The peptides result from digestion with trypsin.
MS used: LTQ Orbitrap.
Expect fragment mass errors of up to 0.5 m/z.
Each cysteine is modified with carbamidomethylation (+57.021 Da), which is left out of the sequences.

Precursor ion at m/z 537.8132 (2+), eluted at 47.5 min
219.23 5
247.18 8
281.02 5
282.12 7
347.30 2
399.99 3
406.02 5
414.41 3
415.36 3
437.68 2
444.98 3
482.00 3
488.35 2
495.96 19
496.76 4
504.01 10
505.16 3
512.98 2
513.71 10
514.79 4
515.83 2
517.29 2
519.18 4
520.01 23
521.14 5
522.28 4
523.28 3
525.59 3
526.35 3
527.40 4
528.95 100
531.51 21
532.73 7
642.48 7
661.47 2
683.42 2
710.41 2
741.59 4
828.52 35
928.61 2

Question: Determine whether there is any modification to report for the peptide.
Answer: None to report.

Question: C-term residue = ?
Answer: The residue is lysine (K).

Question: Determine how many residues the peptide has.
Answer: The peptide is 10 residues long.

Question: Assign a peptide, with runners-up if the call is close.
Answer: {"VFSVDLPGLK": 0.99}

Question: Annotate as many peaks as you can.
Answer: 414.41 y4, 527.40 y5, 642.48 y6, 741.59 y7, 828.52 y8, 488.35 y9++, 247.18 b2, 661.47 b6, 928.61 b9, 415.36 b4-H2O, 219.23 a2, 528.95 prec-H2O++

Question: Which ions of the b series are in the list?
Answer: b2, b6 and b9.